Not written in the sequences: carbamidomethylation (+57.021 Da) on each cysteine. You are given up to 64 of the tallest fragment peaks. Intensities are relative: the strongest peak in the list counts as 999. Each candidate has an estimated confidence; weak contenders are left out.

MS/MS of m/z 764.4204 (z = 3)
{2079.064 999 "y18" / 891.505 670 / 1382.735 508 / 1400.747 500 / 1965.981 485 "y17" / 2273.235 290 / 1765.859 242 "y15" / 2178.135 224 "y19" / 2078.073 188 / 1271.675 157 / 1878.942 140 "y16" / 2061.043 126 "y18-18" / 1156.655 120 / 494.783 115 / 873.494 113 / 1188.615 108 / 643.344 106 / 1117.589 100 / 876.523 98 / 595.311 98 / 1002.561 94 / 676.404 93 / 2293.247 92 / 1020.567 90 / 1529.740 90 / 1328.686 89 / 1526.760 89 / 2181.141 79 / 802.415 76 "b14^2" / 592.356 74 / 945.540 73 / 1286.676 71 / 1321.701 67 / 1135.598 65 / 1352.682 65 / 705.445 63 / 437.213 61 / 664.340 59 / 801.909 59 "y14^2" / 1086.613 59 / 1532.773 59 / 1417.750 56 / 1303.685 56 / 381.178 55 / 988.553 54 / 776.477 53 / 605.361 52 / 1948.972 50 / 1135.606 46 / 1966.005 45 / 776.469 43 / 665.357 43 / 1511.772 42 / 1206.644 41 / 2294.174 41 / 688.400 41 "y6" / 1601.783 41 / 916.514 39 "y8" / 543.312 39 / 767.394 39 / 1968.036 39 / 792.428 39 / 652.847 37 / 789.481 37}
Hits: {"IVLSLYNEKEADLDKNIGEK": "probable"}
Monoisotopic mass: 2290.2056 Da
Bond coverage: 8 of 19
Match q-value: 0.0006
Protein's organism: Chryseobacterium nematophagum

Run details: The origin of the sample is Chryseobacterium nematophagum. Proteins were digested with trypsin. MS instrument: timsTOF HT.